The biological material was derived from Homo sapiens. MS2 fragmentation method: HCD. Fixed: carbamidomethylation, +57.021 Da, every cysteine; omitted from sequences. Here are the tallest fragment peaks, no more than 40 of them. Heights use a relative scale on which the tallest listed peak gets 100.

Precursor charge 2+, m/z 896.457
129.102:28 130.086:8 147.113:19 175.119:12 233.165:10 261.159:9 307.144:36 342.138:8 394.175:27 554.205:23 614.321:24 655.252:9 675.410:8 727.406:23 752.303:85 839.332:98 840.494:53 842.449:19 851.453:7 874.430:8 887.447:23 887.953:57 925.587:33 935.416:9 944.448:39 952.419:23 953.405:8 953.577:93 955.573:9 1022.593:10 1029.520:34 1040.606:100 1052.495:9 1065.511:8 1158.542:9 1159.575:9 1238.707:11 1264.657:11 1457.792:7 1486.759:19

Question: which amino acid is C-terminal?
K (lysine).

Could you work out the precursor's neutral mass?
The calculation (m/z − 1.00728) × 2 returns 1790.899 Da.

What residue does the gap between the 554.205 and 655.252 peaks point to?
Here the gap is 101.047, a match for threonine (T) with its residue mass of 101.048.

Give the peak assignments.
147.113 y_1, 307.144 y_2, 394.175 y_3, 554.205 y_4, 655.252 y_5, 752.303 y_6, 839.332 y_7, 952.419 y_8, 1065.511 y_9, 614.321 b_5, 727.406 b_6, 840.494 b_7, 953.577 b_8, 1040.606 b_9, 1238.707 b_11, 129.102 y_1-H2O, 130.086 y_1-NH3, 1022.593 b_9-H2O, 925.587 a_8, 887.447 precursor-H2O++

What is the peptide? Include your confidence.
  RSQLELLISPTCSCK | 99%